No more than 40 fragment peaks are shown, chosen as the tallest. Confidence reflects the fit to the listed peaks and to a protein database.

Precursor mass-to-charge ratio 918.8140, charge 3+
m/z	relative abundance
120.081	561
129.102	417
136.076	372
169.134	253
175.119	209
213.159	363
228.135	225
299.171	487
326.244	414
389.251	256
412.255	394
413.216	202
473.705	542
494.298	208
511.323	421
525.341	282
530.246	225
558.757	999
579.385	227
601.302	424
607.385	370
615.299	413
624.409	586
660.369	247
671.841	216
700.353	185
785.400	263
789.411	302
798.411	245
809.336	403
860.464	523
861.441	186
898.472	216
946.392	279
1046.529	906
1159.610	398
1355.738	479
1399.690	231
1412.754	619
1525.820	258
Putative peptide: [Glu->pyro-Glu]-ERGPEEEHLGILGPVIWAEVGDTIR [30%]
Labelled peaks: b10++ (558.757); y9+ (1046.529); y13+ (1412.754); b8++ (473.705); y12+ (1355.738); b11++ (615.299); b7+ (809.336); y10+ (1159.610); internal VI (213.159); y7+ (789.411); y3+ (389.251); y6+ (660.369); b15++ (798.411); b13+ (1399.690); b9++ (530.246); b12++ (671.841); y1+ (175.119); b13++ (700.353)

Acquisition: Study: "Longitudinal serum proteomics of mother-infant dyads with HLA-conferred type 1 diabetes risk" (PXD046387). Sample: Homo sapiens. Sample conditions: material: serum; clinical group: HLA-conferred type 1 diabetes risk. Digested with trypsin. Instrument: Q Exactive HF; fragmentation: HCD.